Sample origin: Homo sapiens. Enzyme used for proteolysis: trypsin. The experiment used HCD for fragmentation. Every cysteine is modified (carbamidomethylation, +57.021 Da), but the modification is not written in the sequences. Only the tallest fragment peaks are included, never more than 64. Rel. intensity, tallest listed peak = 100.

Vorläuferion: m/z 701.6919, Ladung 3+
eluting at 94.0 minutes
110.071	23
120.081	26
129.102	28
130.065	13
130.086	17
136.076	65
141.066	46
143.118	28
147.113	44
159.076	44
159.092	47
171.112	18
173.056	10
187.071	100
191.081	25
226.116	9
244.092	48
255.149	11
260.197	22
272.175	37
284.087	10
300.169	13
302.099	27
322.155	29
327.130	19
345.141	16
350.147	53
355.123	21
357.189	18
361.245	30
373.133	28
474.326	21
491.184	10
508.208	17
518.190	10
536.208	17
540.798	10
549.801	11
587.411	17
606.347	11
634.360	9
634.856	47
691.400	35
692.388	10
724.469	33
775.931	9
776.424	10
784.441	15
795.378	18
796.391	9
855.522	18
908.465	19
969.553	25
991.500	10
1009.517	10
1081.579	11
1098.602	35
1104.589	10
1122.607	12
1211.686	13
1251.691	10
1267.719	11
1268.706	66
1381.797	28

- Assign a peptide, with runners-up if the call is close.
  ADGEYWLGLQ(+0.98)NMHLLTLK - 90% or ADGEYWLGLQN(+0.98)MHLLTLK - 5%

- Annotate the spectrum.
  110.07 [immonium H], 129.10 [y1-H2O], 130.09 [y1-NH3], 136.08 [immonium Y], 143.12 [int(LG-CO)], 147.11 [y1], 159.08 [a2], 159.09 [immonium W], 171.11 [int(LG)], 173.06 [int(DG)], 187.07 [b2], 244.09 [b3], 260.20 [y2], 272.18 [int(WL-CO)], 284.09 [int(DGE-H2O)], 300.17 [int(WL)], 302.10 [int(DGE)], 345.14 [a4], 355.12 [b4-H2O], 357.19 [int(WLG)], 361.25 [y3], 373.13 [b4], 474.33 [y4], 518.19 [b5-H2O], 536.21 [b5], 540.80 [y9-H2O^2], 549.80 [y9^2], 587.41 [y5], 606.35 [y10^2], 634.86 [y11^2], 691.40 [y12^2], 724.47 [y6], 775.93 [y13-NH3^2], 784.44 [y13^2], 855.52 [y7], 969.55 [y8], 1081.58 [y9-NH3], 1098.60 [y9], 1211.69 [y10], 1251.69 [y11-NH3], 1268.71 [y11], 1381.80 [y12]